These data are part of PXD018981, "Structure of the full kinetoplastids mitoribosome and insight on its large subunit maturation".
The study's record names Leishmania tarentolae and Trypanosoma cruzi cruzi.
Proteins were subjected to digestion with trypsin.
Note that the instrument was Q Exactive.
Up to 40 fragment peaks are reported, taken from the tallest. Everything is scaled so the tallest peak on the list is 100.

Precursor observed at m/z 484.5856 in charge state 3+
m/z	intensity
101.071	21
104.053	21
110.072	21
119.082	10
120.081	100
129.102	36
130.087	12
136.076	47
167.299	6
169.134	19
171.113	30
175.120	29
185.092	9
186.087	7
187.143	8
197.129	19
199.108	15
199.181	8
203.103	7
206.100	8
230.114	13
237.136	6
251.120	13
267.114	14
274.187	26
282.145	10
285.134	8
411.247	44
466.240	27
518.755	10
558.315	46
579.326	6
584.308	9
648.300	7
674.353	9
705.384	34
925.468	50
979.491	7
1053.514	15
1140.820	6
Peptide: VPTTQGYFFHVR
Confidence in the match: 0.99
Not ruled out: none found
Mods: none | Formula: C69H98N18O17 | Theoretical neutral mass: 1450.7357 Da | Precursor mass error: -0.5 ppm | Explained intensity: 73% | From protein: LIM zinc-binding domain-containing protein (LtaPh_3003400, A0A640KMA2) | Protein positions: 134-145 | Taxon: Leishmania tarentolae | Measured neutral mass: 1450.735 Da | Order taken from the database: V1-P2, T3-Q5
Labelled peaks: {"175.120": "y1", "274.187": "y2", "411.247": "y3", "558.315": "y4", "705.384": "y5", "925.468": "y7", "197.129": "b2", "584.308": "b6", "518.755": "y8-NH3++", "169.134": "a2", "171.113": "PT-CO internal", "185.092": "TT-H2O internal", "186.087": "QG internal", "199.108": "PT internal", "203.103": "TT internal", "230.114": "TQ internal", "237.136": "HV internal", "285.134": "FH internal", "648.300": "PTTQGY internal", "101.071": "imm(Q)", "110.072": "imm(H)", "120.081": "imm(F)", "136.076": "imm(Y)"}